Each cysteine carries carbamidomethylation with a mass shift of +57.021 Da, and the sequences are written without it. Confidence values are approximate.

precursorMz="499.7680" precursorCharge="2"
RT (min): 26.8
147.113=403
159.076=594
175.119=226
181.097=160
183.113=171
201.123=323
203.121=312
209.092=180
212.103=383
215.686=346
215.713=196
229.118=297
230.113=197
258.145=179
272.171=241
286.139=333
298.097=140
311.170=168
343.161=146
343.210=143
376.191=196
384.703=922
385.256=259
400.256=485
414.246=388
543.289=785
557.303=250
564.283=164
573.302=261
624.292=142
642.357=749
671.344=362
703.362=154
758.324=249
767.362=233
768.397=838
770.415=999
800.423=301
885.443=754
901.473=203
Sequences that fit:
1. IDGAVEAAPR (0.99)
Modified residues: none | Chemical formula: C42H71N13O15 | Precursor error: +2.2 ppm | Backbone bonds with an ion: 9 of 9 | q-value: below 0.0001 | Neutral mass: 997.521 Da
Peak identities: 175.12 -> y1 | 201.12 -> a2 | 229.12 -> b2 | 258.15 -> a3 | 272.17 -> y2 | 286.14 -> b3 | 343.16 -> int. DGAV | 343.21 -> y3 | 414.25 -> y4 | 543.29 -> y5 | 642.36 -> y6 | 770.42 -> y8 | 885.44 -> y9

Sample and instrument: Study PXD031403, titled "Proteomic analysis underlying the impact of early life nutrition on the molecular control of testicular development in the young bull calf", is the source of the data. Sample from Bos taurus. Testis tissue homogenized, digested with PreOmics iST kit; label-free DDA on Q Exactive HF-X with M-Class UPLC, C18 column, 85 min gradient. Conditions of this sample: material: testes parenchyma. The protease used was trypsin. MS/MS fragmentation: HCD.